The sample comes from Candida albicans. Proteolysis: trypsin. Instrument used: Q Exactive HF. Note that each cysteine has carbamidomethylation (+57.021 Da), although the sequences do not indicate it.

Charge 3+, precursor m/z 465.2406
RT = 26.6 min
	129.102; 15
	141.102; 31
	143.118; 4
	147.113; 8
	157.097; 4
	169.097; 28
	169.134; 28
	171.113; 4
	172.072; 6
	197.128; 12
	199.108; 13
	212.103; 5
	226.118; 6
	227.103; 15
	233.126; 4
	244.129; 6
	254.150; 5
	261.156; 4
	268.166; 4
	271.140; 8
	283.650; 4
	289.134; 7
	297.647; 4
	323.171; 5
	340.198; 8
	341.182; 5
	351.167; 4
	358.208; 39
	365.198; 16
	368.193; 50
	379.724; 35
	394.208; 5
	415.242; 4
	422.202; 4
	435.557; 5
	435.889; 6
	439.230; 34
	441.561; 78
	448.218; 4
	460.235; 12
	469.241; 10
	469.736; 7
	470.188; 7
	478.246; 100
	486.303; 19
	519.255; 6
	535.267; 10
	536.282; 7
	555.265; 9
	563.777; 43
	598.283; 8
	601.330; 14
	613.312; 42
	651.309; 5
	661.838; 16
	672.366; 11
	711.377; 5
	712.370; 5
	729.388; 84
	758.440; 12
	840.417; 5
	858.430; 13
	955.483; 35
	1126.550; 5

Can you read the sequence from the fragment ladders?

A neutral mass of 1392.700 Da follows from the precursor at m/z 465.2406 with charge 3+.

The y ions, taken from the C-terminus, build up from water plus a proton (19.018):
y1 147.113: +128.095 = K
y2 261.156: +114.043 = N
y3 358.208: +97.052 = P
y4 486.303: +128.095 = K
y5 601.330: +115.027 = D
y6 672.366: +71.036 = A
y7 729.388: +57.022 = G
y8 858.430: +129.042 = E
y9 955.483: +97.053 = P
y11 1126.550: +171.067 = a gap that could be G + N
From the last y ion to the whole peptide (MH+): 267.16 = an unassigned stretch

We read the b series from the N-terminus, starting from a proton (1.007):
b2 169.097: +168.090 = a gap that could be A + P
b3 268.166: +99.069 = V
b5 439.230: +171.064 = a gap that could be G + N
b6 536.282: +97.052 = P

Result: <gap 168.090>V<gap 171.064>PEGADKPNK, incomplete where a mass is shown.

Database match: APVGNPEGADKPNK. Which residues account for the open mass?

168.090: AP, 168.090 by calculation
171.064: GN, 171.064 by calculation
The whole peptide comes to 1392.700 Da, against 1392.700 measured.

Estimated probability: 99%
Ion assignments: 129.102 is y1-H2O | 141.102 is a2 | 147.113 is y1 | 157.097 is int(VG) | 169.097 is b2 | 169.134 is int(PV-CO) | 172.072 is int(GN) | 197.128 is int(PV) | 199.108 is int(PE-CO) | 212.103 is int(NP) | 227.103 is int(PE) | 244.129 is y2-NH3 | 254.150 is int(PVG) | 261.156 is y2 | 268.166 is b3 | 271.140 is int(VGN) | 340.198 is y3-H2O | 341.182 is y3-NH3 | 358.208 is y3 | 365.198 is y7++ | 368.193 is int(PVGN) | 422.202 is b5-NH3 | 439.230 is b5 | 441.561 is y13+++ | 469.241 is y9-H2O++ | 469.736 is y9-NH3++ | 470.188 is int(PEGAD) | 478.246 is y9++ | 486.303 is y4 | 519.255 is b6-NH3 | 535.267 is y10++ | 536.282 is b6 | 555.265 is y11-NH3++ | 563.777 is y11++ | 598.283 is int(PEGADK) | 601.330 is y5 | 613.312 is y12++ | 661.838 is y13++ | 672.366 is y6 | 711.377 is y7-H2O | 729.388 is y7 | 840.417 is y8-H2O | 858.430 is y8 | 955.483 is y9 | 1126.550 is y11